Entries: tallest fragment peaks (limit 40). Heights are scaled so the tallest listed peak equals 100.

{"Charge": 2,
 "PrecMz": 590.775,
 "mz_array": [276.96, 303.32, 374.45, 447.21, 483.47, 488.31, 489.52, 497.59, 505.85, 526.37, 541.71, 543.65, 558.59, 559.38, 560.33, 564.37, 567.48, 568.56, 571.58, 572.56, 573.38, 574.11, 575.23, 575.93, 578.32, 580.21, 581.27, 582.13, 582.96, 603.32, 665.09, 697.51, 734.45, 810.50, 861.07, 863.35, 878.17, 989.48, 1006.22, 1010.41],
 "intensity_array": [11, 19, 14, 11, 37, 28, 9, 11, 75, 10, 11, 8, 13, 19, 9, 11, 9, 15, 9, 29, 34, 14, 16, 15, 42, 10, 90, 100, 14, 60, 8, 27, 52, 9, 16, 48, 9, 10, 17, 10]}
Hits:
1) GLFEMDNAQR (99%)
Molecular formula: C49H77N15O17S; Monoisotopic mass: 1179.5343 Da; Explained intensity: 49%; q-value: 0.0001; Neutral mass: 1179.535 Da
Assignments: y(2) = 303.32; y(3) = 374.45; b(4) = 447.21; y(4) = 488.31; y(8) 2+ = 505.85; b(5) = 578.32; p-H2O 2+ = 582.13; y(5) = 603.32; y(6) = 734.45; y(7) = 863.35; b(9)-NH3 = 989.48; y(8) = 1010.41

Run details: Species in the dataset: Bathymodiolus thermophilus and Bathymodiolus azoricus. Proteins were digested with trypsin. Low-resolution MS/MS; allow 0.5 m/z on fragment masses.